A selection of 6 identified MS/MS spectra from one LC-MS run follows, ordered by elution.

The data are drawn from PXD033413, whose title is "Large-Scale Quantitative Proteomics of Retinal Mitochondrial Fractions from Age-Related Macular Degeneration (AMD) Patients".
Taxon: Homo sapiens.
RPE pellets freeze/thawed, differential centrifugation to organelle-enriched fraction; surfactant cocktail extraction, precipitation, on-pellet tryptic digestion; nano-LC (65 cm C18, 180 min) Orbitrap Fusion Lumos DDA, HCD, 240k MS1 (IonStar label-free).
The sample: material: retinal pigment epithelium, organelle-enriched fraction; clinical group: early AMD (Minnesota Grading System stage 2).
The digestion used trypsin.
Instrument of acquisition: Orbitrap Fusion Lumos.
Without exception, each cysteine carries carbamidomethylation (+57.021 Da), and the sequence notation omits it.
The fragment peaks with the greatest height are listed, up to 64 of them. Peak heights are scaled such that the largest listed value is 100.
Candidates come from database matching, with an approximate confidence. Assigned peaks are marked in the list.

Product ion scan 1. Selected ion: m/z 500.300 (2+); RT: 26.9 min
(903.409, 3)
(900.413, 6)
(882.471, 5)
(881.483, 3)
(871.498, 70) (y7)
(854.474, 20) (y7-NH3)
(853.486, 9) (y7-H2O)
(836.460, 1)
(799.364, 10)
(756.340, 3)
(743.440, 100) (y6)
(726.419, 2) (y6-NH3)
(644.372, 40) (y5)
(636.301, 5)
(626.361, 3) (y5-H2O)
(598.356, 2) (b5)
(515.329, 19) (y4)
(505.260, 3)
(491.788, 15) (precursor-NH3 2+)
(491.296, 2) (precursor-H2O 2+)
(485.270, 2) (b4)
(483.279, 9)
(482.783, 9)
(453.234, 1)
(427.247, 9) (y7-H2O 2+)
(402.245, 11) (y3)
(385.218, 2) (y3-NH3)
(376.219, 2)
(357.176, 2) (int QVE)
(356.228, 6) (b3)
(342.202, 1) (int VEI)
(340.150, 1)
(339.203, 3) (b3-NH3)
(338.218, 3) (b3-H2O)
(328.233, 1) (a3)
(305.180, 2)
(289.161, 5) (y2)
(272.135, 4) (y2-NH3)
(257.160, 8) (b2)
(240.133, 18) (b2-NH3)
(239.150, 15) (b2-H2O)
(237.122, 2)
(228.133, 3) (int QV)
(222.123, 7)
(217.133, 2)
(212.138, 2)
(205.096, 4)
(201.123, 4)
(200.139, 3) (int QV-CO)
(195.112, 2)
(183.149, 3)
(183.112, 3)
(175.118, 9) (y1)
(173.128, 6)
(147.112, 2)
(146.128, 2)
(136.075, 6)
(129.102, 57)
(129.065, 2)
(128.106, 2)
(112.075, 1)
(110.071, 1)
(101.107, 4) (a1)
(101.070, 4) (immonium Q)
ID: KQVEILNR 99%
Molecular formula: C43H78N14O13
Bond coverage: 7 of 7
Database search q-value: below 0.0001

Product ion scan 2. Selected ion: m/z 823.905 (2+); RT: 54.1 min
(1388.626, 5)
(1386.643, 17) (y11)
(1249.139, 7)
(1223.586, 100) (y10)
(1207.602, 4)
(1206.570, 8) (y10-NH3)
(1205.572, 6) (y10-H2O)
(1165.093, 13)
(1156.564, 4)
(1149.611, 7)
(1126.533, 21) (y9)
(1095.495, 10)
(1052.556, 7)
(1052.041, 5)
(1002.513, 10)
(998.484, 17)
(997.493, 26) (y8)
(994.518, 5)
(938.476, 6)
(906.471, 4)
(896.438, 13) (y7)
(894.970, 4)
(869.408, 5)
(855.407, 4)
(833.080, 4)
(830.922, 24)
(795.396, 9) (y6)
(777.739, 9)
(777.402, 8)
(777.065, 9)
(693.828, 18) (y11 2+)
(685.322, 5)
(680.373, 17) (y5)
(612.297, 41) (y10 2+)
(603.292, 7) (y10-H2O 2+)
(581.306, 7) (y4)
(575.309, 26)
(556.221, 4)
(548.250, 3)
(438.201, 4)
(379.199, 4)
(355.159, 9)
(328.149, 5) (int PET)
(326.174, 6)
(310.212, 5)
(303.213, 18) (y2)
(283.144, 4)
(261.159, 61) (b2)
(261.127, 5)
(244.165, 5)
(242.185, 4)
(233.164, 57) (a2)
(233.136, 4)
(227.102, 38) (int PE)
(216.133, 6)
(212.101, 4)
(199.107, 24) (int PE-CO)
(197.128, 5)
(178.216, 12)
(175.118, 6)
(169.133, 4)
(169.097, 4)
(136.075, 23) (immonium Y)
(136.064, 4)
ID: IFYPETTDVYDRK 99%
Molecular formula: C76H111N17O24
Bond coverage: 9 of 12
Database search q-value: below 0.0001

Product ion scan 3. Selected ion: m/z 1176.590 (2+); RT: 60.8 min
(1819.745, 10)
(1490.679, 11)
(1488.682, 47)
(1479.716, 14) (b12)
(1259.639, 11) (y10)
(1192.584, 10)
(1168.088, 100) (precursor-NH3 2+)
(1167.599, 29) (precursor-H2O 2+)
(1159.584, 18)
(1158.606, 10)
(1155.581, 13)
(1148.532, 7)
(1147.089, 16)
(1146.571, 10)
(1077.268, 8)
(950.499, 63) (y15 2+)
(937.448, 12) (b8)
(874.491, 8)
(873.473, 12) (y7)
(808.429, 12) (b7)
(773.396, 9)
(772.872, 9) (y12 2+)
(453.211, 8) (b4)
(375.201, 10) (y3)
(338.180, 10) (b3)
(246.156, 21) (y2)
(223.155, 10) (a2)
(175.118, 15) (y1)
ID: HLSDIIEEREQELQKEEAR 99%
Molecular formula: C98H162N30O37
Bond coverage: 9 of 18
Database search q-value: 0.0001

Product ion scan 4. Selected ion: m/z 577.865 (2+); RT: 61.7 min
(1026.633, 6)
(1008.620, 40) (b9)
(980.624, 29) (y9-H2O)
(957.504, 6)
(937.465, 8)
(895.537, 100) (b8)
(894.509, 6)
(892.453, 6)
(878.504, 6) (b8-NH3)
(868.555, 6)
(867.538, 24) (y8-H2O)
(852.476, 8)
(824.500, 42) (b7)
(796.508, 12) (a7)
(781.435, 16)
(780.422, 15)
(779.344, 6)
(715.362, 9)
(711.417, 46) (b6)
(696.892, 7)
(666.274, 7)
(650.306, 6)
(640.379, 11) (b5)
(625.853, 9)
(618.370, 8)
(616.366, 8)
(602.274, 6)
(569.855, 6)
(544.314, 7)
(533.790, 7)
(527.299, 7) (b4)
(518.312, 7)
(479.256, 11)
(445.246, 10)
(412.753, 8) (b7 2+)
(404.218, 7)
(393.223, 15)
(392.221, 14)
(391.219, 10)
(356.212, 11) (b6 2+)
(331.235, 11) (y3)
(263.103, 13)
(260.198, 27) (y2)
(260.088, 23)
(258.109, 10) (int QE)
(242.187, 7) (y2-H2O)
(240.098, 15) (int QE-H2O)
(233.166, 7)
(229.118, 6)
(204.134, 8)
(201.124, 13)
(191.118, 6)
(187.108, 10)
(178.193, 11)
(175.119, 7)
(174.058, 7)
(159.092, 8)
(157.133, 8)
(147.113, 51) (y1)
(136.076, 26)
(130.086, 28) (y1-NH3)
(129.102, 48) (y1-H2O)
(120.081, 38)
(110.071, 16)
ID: RLQELALALK 99%
Molecular formula: C52H95N15O14
Bond coverage: 6 of 9
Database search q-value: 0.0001

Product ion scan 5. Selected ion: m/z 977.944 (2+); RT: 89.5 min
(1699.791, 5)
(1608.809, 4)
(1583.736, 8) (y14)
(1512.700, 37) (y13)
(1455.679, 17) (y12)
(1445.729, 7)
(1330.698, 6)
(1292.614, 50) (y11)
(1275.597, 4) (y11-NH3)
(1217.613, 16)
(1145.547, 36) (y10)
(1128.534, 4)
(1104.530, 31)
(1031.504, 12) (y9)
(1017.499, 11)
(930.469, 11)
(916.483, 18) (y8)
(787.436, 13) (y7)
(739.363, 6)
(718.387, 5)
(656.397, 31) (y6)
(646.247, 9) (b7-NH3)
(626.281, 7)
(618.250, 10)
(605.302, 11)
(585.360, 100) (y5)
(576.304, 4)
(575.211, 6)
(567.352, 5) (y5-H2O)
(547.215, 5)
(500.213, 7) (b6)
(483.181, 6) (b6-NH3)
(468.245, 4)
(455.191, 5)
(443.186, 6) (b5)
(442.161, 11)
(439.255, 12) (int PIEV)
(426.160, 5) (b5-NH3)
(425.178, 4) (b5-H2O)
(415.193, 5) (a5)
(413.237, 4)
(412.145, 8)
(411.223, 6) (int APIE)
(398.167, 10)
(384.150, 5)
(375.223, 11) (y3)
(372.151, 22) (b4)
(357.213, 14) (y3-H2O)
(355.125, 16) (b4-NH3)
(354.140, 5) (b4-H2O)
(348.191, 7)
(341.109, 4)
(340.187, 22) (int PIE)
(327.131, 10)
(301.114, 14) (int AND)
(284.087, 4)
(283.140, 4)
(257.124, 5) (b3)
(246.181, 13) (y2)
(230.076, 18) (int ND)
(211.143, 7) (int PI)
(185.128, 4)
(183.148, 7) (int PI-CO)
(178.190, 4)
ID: AANDAGYFNDEMAPIEVK 99%
Molecular formula: C85H127N21O30S
Bond coverage: 13 of 17
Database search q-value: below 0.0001

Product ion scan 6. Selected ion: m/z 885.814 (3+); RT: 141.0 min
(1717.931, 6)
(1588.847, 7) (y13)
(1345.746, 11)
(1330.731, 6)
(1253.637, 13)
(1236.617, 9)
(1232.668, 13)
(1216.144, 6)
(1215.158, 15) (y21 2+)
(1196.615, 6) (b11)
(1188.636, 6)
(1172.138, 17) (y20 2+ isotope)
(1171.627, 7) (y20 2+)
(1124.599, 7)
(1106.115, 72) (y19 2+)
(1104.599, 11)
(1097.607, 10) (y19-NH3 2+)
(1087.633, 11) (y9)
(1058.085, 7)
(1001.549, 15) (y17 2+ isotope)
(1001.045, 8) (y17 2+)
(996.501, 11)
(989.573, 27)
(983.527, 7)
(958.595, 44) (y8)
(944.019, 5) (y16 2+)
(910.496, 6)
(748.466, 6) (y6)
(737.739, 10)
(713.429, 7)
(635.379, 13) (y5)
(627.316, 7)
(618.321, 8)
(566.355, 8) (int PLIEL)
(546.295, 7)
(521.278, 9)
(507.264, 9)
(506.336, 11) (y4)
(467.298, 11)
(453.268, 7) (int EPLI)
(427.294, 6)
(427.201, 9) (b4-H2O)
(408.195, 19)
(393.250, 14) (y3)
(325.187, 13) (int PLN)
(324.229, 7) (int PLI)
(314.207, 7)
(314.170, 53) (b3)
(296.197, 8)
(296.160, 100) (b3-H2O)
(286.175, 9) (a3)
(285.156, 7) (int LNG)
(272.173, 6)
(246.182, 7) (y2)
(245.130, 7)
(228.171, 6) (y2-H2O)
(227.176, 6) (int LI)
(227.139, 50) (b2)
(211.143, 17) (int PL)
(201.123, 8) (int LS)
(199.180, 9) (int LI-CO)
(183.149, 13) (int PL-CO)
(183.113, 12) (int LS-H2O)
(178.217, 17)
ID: [Acetyl]-ALSMPLNGLKEEDKEPLIELFVK 99%
Molecular formula: C121H199N27O37S
Bond coverage: 14 of 22
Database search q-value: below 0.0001